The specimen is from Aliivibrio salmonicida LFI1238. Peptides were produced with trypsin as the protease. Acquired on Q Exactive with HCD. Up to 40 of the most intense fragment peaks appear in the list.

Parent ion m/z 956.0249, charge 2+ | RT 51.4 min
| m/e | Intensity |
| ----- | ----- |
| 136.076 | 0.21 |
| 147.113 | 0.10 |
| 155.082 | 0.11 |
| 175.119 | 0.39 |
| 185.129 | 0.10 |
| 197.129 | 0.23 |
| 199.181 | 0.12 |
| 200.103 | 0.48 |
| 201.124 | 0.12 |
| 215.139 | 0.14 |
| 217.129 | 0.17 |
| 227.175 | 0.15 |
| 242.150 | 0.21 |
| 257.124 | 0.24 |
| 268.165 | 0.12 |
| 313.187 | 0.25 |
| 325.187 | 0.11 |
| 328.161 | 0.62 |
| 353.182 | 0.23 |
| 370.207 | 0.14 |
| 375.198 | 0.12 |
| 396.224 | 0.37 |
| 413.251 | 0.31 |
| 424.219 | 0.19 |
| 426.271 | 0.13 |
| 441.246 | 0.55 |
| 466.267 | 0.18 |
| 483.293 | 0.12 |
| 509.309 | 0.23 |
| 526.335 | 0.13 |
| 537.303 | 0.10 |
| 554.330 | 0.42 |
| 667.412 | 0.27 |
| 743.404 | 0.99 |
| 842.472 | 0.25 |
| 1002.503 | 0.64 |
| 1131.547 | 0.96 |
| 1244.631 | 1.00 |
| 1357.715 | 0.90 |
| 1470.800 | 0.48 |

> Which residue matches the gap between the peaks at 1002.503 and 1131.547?
The step is 129.044; glutamate (E) has residue mass 129.043 and matches it.

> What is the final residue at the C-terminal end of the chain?
Arginine, R.

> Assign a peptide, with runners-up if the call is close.
AGAQIILLEC[+57.0215]VPASLAER
P(correct): 99%

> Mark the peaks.
* 175.119 = y1
* 185.129 = LA internal
* 197.129 = VP internal
* 199.181 = II-28 internal
* 200.103 = b3
* 201.124 = SL internal
* 227.175 = II internal
* 242.150 = QI internal
* 257.124 = GAQ internal
* 268.165 = VPA internal
* 313.187 = AQI internal
* 328.161 = b4
* 370.207 = GAQI internal
* 375.198 = y3
* 413.251 = a5
* 424.219 = b5-17
* 426.271 = AQII internal
* 441.246 = b5
* 526.335 = a6
* 537.303 = b6-17
* 554.330 = b6
* 667.412 = b7
* 743.404 = y7
* 842.472 = y8
* 1002.503 = y9
* 1131.547 = y10
* 1244.631 = y11
* 1357.715 = y12
* 1470.800 = y13

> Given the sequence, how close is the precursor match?
Compared with the calculated m/z (956.0220), the error amounts to +3.0 ppm.

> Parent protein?
3-methyl-2-oxobutanoate hydroxymethyltransferase (panB, B6ELE1), residues 173 to 190.

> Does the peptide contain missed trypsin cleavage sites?
None were missed.

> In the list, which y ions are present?
y1, y3, y7, y8, y9, y10, y11, y12 and y13.